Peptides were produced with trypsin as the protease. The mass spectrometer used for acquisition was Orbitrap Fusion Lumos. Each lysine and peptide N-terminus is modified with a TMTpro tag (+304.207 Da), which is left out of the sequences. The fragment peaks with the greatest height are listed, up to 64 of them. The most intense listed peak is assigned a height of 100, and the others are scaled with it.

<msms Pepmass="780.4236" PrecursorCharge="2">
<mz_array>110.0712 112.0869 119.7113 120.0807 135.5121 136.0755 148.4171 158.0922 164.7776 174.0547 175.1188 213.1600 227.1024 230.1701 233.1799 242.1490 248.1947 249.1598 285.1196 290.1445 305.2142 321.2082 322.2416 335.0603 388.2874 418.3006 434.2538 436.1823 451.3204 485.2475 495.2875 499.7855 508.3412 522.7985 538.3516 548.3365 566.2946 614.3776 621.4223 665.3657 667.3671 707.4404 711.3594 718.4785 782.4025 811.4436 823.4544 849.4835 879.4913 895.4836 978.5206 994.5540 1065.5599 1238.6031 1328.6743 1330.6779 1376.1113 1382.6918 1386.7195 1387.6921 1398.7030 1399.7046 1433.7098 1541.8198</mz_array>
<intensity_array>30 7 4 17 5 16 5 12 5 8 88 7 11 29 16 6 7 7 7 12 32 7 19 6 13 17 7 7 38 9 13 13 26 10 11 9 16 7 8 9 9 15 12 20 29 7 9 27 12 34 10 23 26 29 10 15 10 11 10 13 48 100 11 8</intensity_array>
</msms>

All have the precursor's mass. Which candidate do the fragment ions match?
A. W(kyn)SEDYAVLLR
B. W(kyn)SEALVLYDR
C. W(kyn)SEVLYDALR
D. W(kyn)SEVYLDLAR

The answer is B, W(kyn)SEALVLYDR. Matching the b and y ions to the spectrum gives 6 for A, 12 for B, 6 for C and 6 for D.

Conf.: 90%
Matched peaks:
175.12,y1
895.48,b5
305.21,whole tag
782.40,b4
849.48,y7
1065.56,y9
994.55,b6
566.29,y4
136.08,imm. Y
495.29,b1
290.14,y2
711.36,b3
158.09,y1-NH3
978.52,y8
665.37,y5
436.18,y3-NH3
112.09,imm. R-NH3